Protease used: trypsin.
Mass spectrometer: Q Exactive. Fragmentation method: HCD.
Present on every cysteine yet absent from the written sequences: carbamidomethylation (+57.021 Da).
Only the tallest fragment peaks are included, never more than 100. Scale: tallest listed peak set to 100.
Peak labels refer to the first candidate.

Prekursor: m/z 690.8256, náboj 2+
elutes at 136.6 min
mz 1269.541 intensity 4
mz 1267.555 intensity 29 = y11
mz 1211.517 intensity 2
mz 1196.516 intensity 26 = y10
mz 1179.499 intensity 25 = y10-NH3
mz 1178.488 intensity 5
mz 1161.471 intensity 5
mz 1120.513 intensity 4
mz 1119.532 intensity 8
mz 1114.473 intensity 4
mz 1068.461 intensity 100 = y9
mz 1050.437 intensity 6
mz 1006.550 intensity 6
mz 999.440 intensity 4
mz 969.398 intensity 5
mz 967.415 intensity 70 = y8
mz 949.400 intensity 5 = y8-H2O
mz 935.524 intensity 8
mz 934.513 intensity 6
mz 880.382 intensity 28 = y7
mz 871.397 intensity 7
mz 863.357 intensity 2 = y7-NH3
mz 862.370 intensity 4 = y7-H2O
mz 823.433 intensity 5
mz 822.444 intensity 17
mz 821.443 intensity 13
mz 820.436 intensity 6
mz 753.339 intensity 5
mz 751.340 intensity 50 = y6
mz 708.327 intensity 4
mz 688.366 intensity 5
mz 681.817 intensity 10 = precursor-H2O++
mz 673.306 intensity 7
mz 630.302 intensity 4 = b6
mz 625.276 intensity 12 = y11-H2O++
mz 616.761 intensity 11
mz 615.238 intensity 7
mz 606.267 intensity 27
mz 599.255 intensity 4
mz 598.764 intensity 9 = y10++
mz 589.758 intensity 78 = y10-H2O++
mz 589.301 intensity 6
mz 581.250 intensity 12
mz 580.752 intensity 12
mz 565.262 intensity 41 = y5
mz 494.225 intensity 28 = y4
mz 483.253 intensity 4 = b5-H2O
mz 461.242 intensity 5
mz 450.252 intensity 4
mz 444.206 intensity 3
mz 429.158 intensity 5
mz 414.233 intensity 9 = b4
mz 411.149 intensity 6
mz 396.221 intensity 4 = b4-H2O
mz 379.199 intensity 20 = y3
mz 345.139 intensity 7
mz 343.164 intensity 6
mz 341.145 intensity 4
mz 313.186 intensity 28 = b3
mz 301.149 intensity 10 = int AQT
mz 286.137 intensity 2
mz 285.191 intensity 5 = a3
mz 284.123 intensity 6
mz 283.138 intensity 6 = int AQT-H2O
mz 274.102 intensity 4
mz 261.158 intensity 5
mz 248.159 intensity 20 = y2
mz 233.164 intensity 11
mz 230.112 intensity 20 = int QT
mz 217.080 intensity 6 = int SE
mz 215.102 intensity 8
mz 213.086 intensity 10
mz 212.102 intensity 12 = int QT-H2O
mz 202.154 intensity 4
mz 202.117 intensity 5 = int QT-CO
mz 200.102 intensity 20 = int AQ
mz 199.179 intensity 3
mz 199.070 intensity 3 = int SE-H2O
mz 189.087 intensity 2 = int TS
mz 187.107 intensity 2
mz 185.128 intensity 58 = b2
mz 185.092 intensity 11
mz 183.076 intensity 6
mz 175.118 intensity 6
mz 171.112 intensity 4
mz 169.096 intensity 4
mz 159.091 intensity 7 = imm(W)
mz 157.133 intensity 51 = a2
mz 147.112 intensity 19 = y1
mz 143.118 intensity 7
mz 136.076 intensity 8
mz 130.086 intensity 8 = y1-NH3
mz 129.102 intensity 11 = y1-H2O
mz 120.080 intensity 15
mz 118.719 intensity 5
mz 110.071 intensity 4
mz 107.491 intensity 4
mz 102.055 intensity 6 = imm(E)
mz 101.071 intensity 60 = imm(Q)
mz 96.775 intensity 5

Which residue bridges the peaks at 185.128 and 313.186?
The residue matching the gap of 128.058 is glutamine (Q), residue mass 128.059.

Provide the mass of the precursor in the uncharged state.
1379.637 Da, the result of (m/z minus 1.00728) times 2.

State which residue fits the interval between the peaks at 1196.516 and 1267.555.
Gap 71.039: alanine (A), residue mass 71.037.

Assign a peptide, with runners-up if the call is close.
IAQTSEWADMTK
P(correct): 99%
Other candidates: none

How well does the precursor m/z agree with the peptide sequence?
The computed m/z is 690.8268; the error is therefore -1.8 ppm.

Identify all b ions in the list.
b2, b3, b4 and b6.

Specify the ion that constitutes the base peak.
m/z 1068.461 is y9: the last 9 residues (TSEWADMTK), charge 1+.